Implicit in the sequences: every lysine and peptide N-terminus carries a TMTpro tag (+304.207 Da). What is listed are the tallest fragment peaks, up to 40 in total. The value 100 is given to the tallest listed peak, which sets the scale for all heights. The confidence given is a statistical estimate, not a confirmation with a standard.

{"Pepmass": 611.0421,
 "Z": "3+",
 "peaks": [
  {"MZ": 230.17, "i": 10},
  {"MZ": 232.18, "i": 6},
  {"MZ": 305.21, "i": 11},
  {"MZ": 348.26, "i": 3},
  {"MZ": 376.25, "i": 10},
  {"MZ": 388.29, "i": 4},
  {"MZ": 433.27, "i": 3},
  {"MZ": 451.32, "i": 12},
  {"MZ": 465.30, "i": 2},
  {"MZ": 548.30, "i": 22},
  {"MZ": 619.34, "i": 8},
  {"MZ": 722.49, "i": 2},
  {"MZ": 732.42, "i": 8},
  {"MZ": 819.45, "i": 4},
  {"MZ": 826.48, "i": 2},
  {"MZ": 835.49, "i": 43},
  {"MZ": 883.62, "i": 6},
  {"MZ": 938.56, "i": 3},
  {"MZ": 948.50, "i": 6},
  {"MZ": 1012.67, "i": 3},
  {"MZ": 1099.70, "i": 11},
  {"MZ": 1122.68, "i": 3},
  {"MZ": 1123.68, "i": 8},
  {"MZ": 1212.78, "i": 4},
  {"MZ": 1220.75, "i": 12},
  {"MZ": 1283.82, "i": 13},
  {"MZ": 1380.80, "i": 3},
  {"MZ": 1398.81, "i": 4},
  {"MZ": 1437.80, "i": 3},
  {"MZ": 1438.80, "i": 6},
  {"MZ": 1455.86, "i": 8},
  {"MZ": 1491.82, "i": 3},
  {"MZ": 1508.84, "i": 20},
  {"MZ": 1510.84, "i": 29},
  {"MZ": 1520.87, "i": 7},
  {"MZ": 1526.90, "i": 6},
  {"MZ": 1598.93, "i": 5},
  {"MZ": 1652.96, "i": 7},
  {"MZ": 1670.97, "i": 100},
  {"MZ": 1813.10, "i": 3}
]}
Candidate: AGDALSEKK
Certainty: 99%
PTMs: only the fixed ones | Calculated monoisotopic mass: 1830.1032 Da | Mass error: +0.7 ppm | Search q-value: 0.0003 | From protein: Nebulin (Neb, A0A571BF58) | Position in protein: 1214-1222 | Observed mass: 1830.104 Da
Fragment matches: 305.21 = tag ion | 348.26 = a1 | 376.25 = b1 | 433.27 = b2 | 451.32 = y1 | 548.30 = b3 | 619.34 = b4 | 732.42 = b5 | 819.45 = b6 | 883.62 = y2 | 948.50 = b7 | 1012.67 = y3 | 1099.70 = y4 | 1212.78 = y5 | 1283.82 = y6 | 1380.80 = b8 | 1455.86 = y8

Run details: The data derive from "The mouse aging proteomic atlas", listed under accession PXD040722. Sample source (organism): Mus musculus. Sample details: strain: C57BL/6J; genotype: wild type; mixed in run: ages 6, 15, 24 and 30 months. Cleaved with trypsin. Which instrument? Orbitrap Fusion Lumos.